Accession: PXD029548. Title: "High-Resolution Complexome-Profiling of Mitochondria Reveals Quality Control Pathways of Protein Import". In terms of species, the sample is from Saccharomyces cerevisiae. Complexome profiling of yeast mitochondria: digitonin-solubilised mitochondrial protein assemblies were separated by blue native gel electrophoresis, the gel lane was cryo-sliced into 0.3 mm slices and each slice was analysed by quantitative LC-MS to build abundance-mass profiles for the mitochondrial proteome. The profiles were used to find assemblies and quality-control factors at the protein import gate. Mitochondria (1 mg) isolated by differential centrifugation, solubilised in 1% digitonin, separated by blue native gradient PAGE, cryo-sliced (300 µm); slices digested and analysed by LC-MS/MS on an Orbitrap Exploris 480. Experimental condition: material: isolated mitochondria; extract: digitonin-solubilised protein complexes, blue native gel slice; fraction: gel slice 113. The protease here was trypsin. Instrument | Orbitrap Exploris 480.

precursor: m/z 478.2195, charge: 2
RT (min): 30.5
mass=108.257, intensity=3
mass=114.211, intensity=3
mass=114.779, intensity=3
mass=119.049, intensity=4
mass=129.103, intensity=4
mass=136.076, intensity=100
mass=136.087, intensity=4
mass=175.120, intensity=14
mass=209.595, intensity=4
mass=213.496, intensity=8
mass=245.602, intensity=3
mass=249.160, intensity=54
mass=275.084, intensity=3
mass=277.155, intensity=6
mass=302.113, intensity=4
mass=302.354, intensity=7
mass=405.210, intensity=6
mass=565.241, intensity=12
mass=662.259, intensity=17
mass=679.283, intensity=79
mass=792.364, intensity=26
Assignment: YLNC[Carbamidomethyl]TER (high, 99%)
Chemical formula: C39H62N12O14S; Theoretical neutral mass: 954.4229 Da; Share of listed intensity explained: 86%; Backbone bonds with an ion: 5 of 6; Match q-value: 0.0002; Source protein: ATPase expression protein 1, mitochondrial (AEP1, P32493); Protein positions: 507-513; Species: Saccharomyces cerevisiae; Neutral mass: 954.424 Da; Residues whose order the peaks leave open: T5-E6
Peak annotations:
136.076,Imm-Y
679.283,y5
249.160,a2
792.364,y6
662.259,y5-NH3
175.120,y1
565.241,y4
277.155,b2
405.210,y3